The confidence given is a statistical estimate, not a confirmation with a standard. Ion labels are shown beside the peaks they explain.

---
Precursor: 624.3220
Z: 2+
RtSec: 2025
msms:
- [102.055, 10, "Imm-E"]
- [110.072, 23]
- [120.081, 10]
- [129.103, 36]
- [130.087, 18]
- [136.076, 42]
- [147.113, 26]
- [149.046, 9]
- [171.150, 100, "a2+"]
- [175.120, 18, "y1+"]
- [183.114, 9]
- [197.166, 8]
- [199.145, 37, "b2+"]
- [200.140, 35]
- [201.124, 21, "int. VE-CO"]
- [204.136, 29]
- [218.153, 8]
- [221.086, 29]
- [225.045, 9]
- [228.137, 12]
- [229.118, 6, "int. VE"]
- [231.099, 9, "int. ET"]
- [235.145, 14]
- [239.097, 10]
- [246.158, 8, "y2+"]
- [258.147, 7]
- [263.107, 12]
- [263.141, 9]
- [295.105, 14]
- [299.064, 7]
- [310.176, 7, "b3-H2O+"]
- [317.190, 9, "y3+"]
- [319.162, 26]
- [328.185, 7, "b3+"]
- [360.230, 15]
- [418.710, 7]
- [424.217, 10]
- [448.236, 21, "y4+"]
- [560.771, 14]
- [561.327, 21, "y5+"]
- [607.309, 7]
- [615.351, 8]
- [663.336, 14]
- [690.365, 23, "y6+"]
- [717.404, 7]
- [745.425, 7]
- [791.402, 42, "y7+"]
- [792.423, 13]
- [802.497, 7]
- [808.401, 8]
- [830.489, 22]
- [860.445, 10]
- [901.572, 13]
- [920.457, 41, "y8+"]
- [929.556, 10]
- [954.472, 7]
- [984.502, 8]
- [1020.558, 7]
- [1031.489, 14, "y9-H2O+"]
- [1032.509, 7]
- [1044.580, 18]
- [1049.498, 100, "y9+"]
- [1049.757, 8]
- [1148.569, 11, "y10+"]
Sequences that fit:
1) VVEETELMAAR, probability 0.99
Chemical formula: C52H90N14O19S
Theoretical neutral mass: 1246.6227 Da
Intensity explained: 45%
Backbone bonds with an ion: 10 of 10
Neutral mass: 1246.629 Da

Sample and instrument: Organism(s): Saccharomyces cerevisiae. Digestion protease: trypsin. MS/MS fragmentation: HCD.